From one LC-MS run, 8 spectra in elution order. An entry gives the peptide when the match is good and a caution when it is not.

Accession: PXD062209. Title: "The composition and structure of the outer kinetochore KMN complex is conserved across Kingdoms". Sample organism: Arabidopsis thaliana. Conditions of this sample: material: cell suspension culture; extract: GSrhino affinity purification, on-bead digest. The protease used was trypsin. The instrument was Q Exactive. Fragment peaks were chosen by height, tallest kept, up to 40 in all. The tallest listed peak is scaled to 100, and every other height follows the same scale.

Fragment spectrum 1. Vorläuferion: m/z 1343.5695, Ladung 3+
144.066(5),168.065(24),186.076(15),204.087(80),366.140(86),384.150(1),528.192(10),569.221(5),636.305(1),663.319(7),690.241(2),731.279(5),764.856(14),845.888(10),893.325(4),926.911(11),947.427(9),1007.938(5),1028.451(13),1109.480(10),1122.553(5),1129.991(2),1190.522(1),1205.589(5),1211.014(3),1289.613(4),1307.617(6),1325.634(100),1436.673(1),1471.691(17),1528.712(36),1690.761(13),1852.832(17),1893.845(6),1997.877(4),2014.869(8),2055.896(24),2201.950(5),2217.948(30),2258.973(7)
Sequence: unknown

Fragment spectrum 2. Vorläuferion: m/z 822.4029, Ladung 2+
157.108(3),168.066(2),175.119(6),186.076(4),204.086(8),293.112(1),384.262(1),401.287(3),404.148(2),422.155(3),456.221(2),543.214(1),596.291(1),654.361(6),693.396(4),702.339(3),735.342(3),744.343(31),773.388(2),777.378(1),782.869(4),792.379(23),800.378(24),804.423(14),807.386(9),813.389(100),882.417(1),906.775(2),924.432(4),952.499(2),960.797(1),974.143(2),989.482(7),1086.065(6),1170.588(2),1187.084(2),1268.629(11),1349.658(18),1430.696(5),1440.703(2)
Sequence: no peptide assigned

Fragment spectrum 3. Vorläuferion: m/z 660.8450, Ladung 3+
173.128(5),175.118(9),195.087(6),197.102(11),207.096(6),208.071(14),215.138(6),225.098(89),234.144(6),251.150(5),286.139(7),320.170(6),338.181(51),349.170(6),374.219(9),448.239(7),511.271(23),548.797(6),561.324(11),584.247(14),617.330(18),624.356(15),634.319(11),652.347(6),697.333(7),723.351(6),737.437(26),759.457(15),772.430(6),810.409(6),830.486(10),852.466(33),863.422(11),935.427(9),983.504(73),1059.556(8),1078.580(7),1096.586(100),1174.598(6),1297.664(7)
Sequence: not identified
Some peaks fit a peptide that may have been co-isolated: SHLMDLLHAQR/2 at m/z 660.85, with 175.118: y1, 225.098: b2, 338.181: b3, 511.271: y4, 584.247: b5, 624.356: y5, 697.333: b6, 737.437: y6, 852.466: y7, 983.504: y8, 1096.586: y9

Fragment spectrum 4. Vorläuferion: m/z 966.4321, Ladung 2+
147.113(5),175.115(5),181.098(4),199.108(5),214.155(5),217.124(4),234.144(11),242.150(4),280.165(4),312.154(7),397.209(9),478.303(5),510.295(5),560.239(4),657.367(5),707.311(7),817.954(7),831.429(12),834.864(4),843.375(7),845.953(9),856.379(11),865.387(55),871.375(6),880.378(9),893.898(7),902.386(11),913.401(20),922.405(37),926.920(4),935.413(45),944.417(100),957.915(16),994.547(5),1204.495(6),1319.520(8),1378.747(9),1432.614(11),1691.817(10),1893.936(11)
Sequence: unidentified

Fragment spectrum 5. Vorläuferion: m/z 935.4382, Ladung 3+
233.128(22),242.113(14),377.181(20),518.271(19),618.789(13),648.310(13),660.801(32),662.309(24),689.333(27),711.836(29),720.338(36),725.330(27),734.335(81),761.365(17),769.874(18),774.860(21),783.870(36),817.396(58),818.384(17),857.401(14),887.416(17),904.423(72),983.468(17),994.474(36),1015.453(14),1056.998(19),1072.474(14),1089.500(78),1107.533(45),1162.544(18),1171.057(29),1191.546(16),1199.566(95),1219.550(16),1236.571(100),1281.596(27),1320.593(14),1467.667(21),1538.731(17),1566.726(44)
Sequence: not identified

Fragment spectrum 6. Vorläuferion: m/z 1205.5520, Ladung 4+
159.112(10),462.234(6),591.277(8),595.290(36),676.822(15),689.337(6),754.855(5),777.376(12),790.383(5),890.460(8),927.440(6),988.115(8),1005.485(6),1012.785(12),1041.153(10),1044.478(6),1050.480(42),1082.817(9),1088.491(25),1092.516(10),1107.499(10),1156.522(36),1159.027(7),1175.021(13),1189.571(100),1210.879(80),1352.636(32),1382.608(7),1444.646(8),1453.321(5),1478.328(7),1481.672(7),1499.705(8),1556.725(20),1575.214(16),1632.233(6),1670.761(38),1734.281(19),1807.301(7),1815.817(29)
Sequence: no peptide assigned

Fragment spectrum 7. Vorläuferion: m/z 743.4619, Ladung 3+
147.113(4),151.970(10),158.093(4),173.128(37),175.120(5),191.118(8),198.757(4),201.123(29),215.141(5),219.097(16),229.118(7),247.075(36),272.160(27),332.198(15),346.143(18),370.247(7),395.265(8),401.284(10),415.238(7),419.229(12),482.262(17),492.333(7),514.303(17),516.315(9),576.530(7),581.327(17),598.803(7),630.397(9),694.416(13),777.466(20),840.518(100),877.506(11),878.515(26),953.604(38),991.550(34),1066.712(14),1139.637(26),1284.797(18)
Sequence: no confident match
Some peaks fit a peptide that may have been co-isolated: TVAFLLPAIEAVIK/2 at m/z 742.96, with 147.113: y1, 201.123: b2, 272.160: b3, 419.229: b4, 840.518: y8, 953.604: y9, 1284.797: y12

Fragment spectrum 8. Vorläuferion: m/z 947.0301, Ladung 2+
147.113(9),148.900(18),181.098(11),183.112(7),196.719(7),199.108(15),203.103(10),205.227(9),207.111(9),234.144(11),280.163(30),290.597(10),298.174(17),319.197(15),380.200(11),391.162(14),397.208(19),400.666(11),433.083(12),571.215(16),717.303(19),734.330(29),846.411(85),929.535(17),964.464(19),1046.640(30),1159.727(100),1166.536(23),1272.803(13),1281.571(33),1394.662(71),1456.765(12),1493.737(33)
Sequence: TEFENILVTLTSIITAK (probable)
Share of listed intensity explained: 32%; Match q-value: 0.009; Order taken from the database: T1-N5, V8-I14, T15-A16
Fragment annotation:
147.113(9) [y1],148.900(18) [none],181.098(11) [none],183.112(7) [none],196.719(7) [none],199.108(15) [none],203.103(10) [a2],205.227(9) [none],207.111(9) [none],234.144(11) [none],280.163(30) [none],290.597(10) [none],298.174(17) [none],319.197(15) [y3],380.200(11) [none],391.162(14) [internal FEN],397.208(19) [none],400.666(11) [none],433.083(12) [none],571.215(16) [none],717.303(19) [b6-NH3],734.330(29) [b6],846.411(85) [none],929.535(17) [none],964.464(19) [none],1046.640(30) [y10],1159.727(100) [y11],1166.536(23) [none],1272.803(13) [y12],1281.571(33) [none],1394.662(71) [none],1456.765(12) [none],1493.737(33) [none]